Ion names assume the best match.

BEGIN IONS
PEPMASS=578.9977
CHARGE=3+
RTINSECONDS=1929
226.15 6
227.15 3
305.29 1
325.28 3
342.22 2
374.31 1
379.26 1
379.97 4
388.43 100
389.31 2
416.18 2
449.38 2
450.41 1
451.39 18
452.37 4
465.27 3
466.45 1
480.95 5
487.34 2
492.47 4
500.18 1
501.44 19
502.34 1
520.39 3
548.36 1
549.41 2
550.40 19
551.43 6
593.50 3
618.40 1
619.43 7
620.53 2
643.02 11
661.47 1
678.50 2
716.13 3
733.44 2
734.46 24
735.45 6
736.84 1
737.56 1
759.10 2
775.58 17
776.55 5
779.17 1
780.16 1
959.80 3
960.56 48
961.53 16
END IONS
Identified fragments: y1 at 451.39 | y1^2+ at 226.15 | y2 at 550.40 | y4 at 775.58 | y4^2+ at 388.43 | y6^2+ at 501.44 | b3 at 520.39 | b4 at 619.43 | b5 at 734.46 | b7 at 960.56 | b7^2+ at 480.95 | b9^2+ at 593.50 | b10^2+ at 643.02 | y1 isotope at 452.37 | y2 isotope at 551.43 | b4 isotope at 620.53 | b5 isotope at 735.45 | y4 isotope at 776.55 | b7 isotope at 961.53
Ranking:
* [iTRAQ8plex]-GSAVDPEPQVK[iTRAQ8plex]	almost certain
Mods: an iTRAQ 8-plex tag on the N-terminus and an iTRAQ 8-plex tag on K11; Calculated mass: 1733.9773 Da; Precursor error: -3.5 ppm; Cleavages seen: 6 of 10; Source protein: Heterochromatin protein 1-binding protein 3 (Hp1bp3, Q6P747); Observed mass: 1733.971 Da

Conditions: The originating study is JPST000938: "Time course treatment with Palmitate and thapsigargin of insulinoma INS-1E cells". Derived from Rattus rattus. The sample: material: INS-1E insulinoma cells; strain: INS-1E. Digestion protease: trypsin. Acquisition: CID on LTQ Orbitrap Velos. Fragment masses are of low resolution, good to about 0.5 m/z.